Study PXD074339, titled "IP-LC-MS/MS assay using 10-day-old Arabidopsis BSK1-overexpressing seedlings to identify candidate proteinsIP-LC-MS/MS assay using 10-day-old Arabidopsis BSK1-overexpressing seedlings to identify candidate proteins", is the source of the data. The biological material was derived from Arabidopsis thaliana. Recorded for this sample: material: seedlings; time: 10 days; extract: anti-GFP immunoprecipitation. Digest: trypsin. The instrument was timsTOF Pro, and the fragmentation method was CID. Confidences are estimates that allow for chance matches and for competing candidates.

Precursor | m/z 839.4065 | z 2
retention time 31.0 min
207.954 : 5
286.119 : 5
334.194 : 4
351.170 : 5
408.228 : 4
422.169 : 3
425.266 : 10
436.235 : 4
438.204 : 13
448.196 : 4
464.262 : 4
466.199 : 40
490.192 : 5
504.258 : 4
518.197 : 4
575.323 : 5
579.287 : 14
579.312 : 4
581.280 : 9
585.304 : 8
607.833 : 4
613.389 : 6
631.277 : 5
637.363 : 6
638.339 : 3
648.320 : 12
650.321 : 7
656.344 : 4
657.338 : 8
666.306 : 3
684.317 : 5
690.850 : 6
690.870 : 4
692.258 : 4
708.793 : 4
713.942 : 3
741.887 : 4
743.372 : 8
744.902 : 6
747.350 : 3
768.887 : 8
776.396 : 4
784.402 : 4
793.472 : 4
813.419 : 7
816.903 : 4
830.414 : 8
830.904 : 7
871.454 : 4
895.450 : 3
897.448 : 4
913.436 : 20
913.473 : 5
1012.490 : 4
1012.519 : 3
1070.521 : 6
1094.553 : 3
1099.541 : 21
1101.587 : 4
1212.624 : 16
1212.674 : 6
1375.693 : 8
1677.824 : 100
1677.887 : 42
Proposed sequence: (+57.02)-SSAYLSVEQAC(+57.02)IHR
Est. probability: 75%
Next best: other (prob. 25%)
Precursor neutral mass: 1676.798 Da
Identified fragments: y3-NH3 at 408.23 | y3 at 425.27 | a4 at 438.20 | b4 at 466.20 | b5 at 579.29 | y4 at 585.30 | y5 at 656.34 | b6 at 666.31 | y6 at 784.40 | precursor-H2O 2+ at 830.41 | precursor-NH3 2+ at 830.90 | y7 at 913.44 | y8 at 1012.49 | y9 at 1099.54 | y10 at 1212.62 | y11 at 1375.69 | precursor at 1677.82